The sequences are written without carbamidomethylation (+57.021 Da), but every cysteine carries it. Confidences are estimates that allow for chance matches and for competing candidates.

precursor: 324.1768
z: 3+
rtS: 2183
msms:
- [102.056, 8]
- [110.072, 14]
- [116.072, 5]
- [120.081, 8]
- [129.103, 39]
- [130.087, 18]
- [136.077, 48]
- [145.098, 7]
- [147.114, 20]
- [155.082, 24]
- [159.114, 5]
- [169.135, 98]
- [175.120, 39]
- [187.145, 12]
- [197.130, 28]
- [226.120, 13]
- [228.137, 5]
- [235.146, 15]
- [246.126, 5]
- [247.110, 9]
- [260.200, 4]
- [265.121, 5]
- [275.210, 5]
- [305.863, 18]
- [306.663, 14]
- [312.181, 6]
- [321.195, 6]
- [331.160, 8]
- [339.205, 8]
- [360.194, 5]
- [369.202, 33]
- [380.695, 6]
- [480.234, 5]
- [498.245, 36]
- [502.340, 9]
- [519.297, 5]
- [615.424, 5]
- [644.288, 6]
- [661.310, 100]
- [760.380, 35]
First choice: IPVYEGHR - confident, 99%
Modified residues: none
Calculated monoisotopic mass: 969.5032 Da
Mass error: +5.5 ppm
Backbone bonds with an ion: 6 of 7
Neutral mass: 969.509 Da
Order taken from the database: I1-P2
Peaks accounted for: imm(E) = 102.06 | imm(H) = 110.07 | imm(Y) = 136.08 | internal-PV-CO = 169.14 | y_1 = 175.12 | internal-PV = 197.13 | y_2 = 312.18 | y_5++ = 331.16 | internal-PVY = 360.19 | y_3 = 369.20 | y_6++ = 380.70 | y_4-H2O = 480.23 | y_4 = 498.25 | y_5-NH3 = 644.29 | y_5 = 661.31 | y_6 = 760.38

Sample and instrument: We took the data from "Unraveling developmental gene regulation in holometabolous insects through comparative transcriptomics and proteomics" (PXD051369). Organism: Bombyx mori. Recorded for this sample: material: whole animal; time: egg, freshly laid (white); stage: egg. The digesting enzyme was trypsin. The spectra come from Orbitrap Exploris 480, and fragmentation was by HCD.